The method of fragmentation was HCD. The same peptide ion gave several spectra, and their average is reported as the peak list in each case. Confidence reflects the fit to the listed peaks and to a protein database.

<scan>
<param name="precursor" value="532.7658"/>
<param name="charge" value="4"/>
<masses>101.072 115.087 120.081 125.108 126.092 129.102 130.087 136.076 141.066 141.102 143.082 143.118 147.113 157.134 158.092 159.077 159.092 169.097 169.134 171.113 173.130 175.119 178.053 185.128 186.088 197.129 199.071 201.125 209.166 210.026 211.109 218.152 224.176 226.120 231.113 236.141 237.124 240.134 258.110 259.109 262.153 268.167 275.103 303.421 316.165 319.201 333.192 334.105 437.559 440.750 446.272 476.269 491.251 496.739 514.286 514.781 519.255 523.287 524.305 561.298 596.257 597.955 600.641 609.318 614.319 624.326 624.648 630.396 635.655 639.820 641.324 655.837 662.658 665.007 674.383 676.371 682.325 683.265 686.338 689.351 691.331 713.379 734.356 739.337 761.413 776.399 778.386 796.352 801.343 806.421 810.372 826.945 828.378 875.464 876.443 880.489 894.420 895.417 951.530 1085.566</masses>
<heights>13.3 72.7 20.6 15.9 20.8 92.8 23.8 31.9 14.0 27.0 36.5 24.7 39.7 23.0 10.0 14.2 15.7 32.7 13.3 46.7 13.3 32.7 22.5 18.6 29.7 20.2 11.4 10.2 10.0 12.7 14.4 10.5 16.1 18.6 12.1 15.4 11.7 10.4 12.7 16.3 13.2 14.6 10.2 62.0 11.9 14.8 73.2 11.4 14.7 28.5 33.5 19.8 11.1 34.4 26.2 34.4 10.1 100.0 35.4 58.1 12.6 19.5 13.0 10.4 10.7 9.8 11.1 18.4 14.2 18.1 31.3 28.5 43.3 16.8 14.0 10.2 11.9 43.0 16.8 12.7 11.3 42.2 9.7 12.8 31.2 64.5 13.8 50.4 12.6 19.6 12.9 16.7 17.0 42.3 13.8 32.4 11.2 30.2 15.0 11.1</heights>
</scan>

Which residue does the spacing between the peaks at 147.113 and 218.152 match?
The spacing of 71.039 matches alanine (A), whose residue mass is 71.037.

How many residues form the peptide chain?
20 residues long.

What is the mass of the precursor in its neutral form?
2127.034 Da, found by subtracting 1.00728 from the m/z and multiplying the difference by 4.

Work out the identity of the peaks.
y1: 147.113
y2: 218.152
y3: 319.201
y5: 491.251
y7: 734.356
y12(2+): 639.820
y13(2+): 689.351
y15(2+): 826.945
y16(3+): 600.641
y17(3+): 624.326
y18(3+): 662.658
y19(3+): 686.338
b2: 143.082
b3: 258.110
y1-H2O: 129.102
y1-NH3: 130.087
y2-NH3: 201.125
y5-H2O(2+): 237.124
y9-NH3(2+): 496.739
b15-H2O(2+): 810.372
a2: 115.087
Imm-Q: 101.072
Imm-F: 120.081

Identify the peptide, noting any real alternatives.
AADAM[Oxidation]FKVGVIM[Oxidation]QDKGDTAK
Chance of being right: 99%

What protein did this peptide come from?
Cell division coordinator CpoB (cpoB, P45955), residues 216 to 235.

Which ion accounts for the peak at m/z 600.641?
m/z: 600.641 | Ion: y16(3+) | Description: the last 16 residues (MFKVGVIMQDKGDTAK), charge 3+

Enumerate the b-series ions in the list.
b2 and b3.